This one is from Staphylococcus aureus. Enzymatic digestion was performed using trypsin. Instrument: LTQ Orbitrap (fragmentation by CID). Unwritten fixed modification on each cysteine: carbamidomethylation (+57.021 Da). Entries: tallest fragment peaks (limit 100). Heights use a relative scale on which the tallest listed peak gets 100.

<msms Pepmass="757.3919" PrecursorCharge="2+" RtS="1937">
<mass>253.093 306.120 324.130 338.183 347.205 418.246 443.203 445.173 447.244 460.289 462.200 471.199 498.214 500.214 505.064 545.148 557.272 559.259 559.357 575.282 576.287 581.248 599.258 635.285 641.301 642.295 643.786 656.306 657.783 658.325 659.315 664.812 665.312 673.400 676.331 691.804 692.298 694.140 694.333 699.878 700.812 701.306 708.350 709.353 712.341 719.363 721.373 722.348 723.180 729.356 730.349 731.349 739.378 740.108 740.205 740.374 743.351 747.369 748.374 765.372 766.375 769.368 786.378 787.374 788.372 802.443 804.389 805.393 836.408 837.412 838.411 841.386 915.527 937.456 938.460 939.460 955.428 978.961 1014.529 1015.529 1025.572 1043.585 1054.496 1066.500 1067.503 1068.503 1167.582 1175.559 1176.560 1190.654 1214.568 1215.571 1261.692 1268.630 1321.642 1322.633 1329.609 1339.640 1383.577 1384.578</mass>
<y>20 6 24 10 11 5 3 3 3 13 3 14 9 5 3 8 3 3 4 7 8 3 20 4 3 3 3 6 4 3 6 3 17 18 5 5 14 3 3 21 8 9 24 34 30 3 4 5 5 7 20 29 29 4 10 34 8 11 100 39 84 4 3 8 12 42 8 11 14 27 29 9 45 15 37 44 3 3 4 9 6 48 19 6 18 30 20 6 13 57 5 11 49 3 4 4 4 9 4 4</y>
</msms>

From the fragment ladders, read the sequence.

A precursor at m/z 757.3919 with charge 2+ means a neutral mass of 1512.769 Da.

Beginning at water plus a proton (19.018), read the y ions from the C-terminus:
y ion 347.205: +328.187 = residues left unassigned
y ion 460.289: +113.084 = L/I
y ion 559.357: +99.068 = V
y ion 673.400: +114.043 = N
y ion 802.443: +129.043 = E
y ion 915.527: +113.084 = L/I
y ion 1043.585: +128.058 = Q
y ion 1190.654: +147.069 = F
y ion 1261.692: +71.038 = A
Subtract the last y ion from the whole peptide (MH+): 252.08 = tentatively D + H, order unknown

The b ions, taken from the N-terminus, build up from a proton (1.007):
b2 253.093: +252.086 = tentatively D + H, order unknown
b3 324.130: +71.037 = A
b4 471.199: +147.069 = F
b5 599.258: +128.059 = Q
b6 712.341: +113.083 = L/I
b7 841.386: +129.045 = E
b8 955.428: +114.042 = N
b9 1054.496: +99.068 = V
b10 1167.582: +113.086 = L/I
b11 1268.630: +101.048 = T
Last b -> MH+ - H2O (whole peptide): 227.14 = tentatively A + R, or L/I + N, or Q + V, order unknown

These steps get as far as <gap 252.086>AFQLENVLT<gap 227.14>, leaving the gaps open. Mass does not tell L from I, so L stands for either.

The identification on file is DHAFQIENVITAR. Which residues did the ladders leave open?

252.086 Da is DH, whose residues add up to 252.086.
227.14 Da is AR, whose residues add up to 227.138.
Peptide mass: 1512.768 Da (calculated).

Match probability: 99%
Interpreted peaks:
y10 1190.654
y11 1261.692
y9 1043.585
y8 915.527
y7 802.443
b6 712.341
b3 324.130
y12^2 699.878
b5 599.258
b10 1167.582
b2 253.093
b9 1054.496
y6 673.400
b4 471.199
y4 460.289
y3 347.205
b7 841.386
b3-H2O 306.120
y9-H2O 1025.572
b12-NH3 1322.633
y5 559.357
b11 1268.630
b6-H2O 694.333
b5-H2O 581.248
a4 443.203
b8 955.428